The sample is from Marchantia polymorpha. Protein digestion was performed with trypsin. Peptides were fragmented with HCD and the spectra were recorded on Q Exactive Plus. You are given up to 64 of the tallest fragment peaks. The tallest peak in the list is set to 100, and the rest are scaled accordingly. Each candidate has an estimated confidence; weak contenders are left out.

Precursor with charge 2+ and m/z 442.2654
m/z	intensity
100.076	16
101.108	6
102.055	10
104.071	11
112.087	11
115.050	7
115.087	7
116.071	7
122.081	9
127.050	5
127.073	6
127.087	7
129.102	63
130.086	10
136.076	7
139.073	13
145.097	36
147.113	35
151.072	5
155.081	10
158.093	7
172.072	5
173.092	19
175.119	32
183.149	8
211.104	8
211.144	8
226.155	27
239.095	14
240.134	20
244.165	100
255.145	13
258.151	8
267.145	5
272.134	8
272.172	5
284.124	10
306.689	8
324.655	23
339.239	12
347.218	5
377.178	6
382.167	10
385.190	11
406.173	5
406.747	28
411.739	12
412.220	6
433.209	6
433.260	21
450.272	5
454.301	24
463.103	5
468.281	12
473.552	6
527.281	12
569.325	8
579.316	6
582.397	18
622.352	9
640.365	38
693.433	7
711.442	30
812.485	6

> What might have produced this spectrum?
ATEKPIPK (0.99)

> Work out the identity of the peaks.
imm(K) 101.108; imm(E) 102.055; y1-H2O 129.102; y1-NH3 130.086; a2 145.097; y1 147.113; b2-H2O 155.081; b2 173.092; internal PI-CO 183.149; internal PI 211.144; y2-H2O 226.155; y2 244.165; b3-H2O 284.124; y3-H2O 339.239; y6-H2O^2 347.218; y7^2 406.747; b4-H2O 412.220; precursor-H2O^2 433.260; y4 454.301; internal EKPI 468.281; b5 527.281; y5 582.397; b6-H2O 622.352; b6 640.365; y6-H2O 693.433; y6 711.442; y7 812.485